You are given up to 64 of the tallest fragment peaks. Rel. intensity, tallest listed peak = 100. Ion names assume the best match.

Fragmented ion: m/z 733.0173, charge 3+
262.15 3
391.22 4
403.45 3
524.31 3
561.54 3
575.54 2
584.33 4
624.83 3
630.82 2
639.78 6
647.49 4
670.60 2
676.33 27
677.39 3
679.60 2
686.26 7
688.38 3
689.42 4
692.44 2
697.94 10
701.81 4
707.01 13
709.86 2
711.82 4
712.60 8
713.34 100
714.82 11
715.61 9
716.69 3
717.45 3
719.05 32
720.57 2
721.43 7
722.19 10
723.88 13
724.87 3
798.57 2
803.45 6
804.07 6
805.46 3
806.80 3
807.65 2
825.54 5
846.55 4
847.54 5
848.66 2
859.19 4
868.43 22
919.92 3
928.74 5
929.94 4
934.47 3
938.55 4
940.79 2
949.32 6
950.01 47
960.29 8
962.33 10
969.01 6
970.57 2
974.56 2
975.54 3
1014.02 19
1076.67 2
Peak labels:
y2 +SR	262.15
y3 +E	391.22
y5 +QK	647.49
y7 +AS	805.46
y8 +E	934.47
y9++ +L	524.31
y14++	803.45
y17+++ +KYE	676.33
b5	721.43
Putative IDs: {"(+43.01)-QKYEETQAELEASQKESR": "moderate, 70%", "QK(+43.01)YEETQAELEASQKESR": "very weak, 15%"}
Positional isomers that this scan does not fully resolve.
Source protein: Myosin-4 (Myh4, Q5SX39)
Location: 1462-1479
Organism: Mus musculus

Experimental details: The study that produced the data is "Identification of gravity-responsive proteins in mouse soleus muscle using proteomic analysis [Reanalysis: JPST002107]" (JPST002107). Derived from Mus musculus. Proteolysis was carried out with trypsin. Acquisition details: instrument LTQ Orbitrap Elite, fragmentation CID. Expect fragment mass errors of up to 0.5 m/z.